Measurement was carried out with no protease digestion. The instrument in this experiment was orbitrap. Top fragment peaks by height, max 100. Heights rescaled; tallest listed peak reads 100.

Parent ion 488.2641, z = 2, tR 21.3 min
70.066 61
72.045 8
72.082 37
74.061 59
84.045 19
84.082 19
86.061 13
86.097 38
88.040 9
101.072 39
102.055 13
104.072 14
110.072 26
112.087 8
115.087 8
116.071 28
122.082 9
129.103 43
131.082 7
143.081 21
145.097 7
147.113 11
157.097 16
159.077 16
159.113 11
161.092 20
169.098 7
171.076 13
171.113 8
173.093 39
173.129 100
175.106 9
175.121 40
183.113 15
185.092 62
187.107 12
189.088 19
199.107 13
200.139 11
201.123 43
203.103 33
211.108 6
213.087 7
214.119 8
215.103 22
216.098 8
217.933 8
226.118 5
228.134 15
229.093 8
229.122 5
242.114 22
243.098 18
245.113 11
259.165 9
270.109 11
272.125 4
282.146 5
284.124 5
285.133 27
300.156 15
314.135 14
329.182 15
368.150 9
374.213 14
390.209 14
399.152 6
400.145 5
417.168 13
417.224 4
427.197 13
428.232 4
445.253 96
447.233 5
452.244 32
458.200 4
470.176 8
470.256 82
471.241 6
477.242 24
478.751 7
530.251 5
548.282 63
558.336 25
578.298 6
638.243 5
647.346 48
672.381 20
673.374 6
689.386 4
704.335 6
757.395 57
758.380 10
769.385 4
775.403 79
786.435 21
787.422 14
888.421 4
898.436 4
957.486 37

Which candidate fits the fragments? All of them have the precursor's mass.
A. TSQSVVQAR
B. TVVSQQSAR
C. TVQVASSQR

Best fit: C

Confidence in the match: 0.99
Peak assignments: 173.129 a2; 775.403 y7; 548.282 y5; 74.061 a1; 757.395 y7-18; 647.346 y6; 201.123 b2; 175.121 y1; 101.072 imm(Q); 72.082 imm(V); 477.242 y4; 84.045 imm(Q-17); 329.182 b3; 183.113 b2-18; 390.209 y3; 758.380 y7-17; 112.087 imm(R-17)
Probable second peptide in the scan: STNNIAQAR/2 at m/z 487.76, with 189.088 b2; 374.213 y3; 445.253 y4; 558.336 y5; 672.381 y6